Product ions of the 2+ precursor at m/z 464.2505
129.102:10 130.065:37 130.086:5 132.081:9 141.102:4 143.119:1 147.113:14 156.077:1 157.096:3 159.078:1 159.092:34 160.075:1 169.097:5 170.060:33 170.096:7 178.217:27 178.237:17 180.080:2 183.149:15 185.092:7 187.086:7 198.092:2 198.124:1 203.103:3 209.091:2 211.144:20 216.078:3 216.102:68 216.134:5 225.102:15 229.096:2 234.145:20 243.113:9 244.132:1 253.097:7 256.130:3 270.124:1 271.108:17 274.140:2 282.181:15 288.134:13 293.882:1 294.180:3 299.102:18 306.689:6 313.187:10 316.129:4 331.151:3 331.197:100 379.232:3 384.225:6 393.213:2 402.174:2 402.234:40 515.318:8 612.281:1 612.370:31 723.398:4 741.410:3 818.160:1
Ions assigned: y1 at 147.11; y2 at 234.15; y3 at 331.20; y4 at 402.23; y5 at 515.32; y6 at 612.37; y6++ at 306.69; y7 at 741.41; b2 at 316.13; y1-H2O at 129.10; y1-NH3 at 130.09; y2-H2O at 216.13; y3-H2O at 313.19; y4-H2O at 384.23; y7-H2O at 723.40; a2 at 288.13; internal AP-CO at 141.10; internal PS-CO at 157.10; internal AP at 169.10; internal PL-CO at 183.15; internal PS at 185.09; internal PL at 211.14; internal APS at 256.13; internal PLA at 282.18; internal PLAP at 379.23; imm. W at 159.09
Proposed sequence: WEPLAPSK
ID confidence: confident
Modified residues: none; Elemental formula: C44H66N10O12; Calculated mass: 926.4862 Da; Mass error: +0.3 ppm; Intensity explained: 56%; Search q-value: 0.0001; Residues whose order the peaks leave open: none

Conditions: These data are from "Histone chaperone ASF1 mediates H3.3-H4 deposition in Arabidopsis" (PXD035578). The material is from Arabidopsis thaliana. Conditions of this sample: strain: Col-0; method: IP-MS, 140 min gradient, Orbitrap. Peptides were generated by digestion with trypsin. MS/MS fragmentation: HCD.